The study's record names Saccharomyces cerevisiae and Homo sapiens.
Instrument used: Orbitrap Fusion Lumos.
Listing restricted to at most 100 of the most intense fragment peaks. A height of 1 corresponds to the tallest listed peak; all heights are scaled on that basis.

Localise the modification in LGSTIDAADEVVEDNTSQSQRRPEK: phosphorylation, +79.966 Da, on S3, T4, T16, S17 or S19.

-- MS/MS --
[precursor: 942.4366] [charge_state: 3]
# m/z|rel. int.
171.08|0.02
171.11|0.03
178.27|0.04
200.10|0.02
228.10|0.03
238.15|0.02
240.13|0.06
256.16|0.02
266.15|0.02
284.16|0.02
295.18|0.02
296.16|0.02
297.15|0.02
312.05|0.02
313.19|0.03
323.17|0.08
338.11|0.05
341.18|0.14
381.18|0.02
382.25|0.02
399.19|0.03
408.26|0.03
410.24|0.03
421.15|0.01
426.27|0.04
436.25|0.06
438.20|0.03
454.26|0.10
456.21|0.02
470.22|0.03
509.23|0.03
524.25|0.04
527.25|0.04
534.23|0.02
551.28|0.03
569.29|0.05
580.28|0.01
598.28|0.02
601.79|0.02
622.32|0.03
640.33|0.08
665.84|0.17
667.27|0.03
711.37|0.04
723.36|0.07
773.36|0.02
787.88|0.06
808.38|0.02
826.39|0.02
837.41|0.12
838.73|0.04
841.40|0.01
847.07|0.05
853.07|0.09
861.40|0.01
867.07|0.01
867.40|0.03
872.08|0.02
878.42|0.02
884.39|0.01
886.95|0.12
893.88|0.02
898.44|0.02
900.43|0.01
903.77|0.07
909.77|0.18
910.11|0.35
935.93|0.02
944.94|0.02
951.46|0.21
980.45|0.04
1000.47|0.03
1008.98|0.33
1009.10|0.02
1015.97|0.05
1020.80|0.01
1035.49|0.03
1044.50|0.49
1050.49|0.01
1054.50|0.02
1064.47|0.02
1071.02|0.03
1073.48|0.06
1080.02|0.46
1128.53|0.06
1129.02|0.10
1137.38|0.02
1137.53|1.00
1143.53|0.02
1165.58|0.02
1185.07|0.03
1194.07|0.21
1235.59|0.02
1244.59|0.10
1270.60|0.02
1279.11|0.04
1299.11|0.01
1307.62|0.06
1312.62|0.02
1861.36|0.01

The observation of b3 at 338.11 and y22^2 at 1244.59 is consistent with S3 and inconsistent with T4. y18^2 at 1044.50, y19^2 at 1080.02 and y20^2 at 1137.53 can be explained by S3 but not by T16. A fit to y18^2 at 1044.50, y19^2 at 1080.02 and y20^2 at 1137.53 is obtained with S3 and not with S17. Answer: S3 (LGS(ph)TIDAADEVVEDNTSQSQRRPEK).

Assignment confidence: high
Peak assignments: 1137.53 y20^2; 1044.50 y18^2; 1080.02 y19^2; 910.11 precursor-H3PO4^3 M+1; 1008.98 y17^2; 1194.07 y21^2; 951.46 y16^2; 909.77 precursor-H3PO4^3; 665.84 y11^2; 341.18 b4-H3PO4; 837.41 y14^2; 886.95 y15^2; 1129.02 y20-NH3^2; 454.26 b5-H3PO4; 1244.59 y22^2; 640.33 b7-H3PO4; 723.36 y12^2; 240.13 b3-H3PO4; 787.88 y13^2; 1307.62 y24-H3PO4^2; 1128.53 y20-H2O^2; 569.29 b6-H3PO4; 338.11 b3; 711.37 b8-H3PO4; 1279.11 y23-H3PO4^2; 1071.02 y19-H2O^2; 667.27 b6; 1035.49 y18-H2O^2; 171.11 b2; 1000.47 y17-NH3^2; 1185.07 y21-H2O^2; 1235.59 y22-H2O^2; 826.39 b9-H3PO4; 1054.50 b11-H3PO4; 534.23 b5-H2O; 421.15 b4-H2O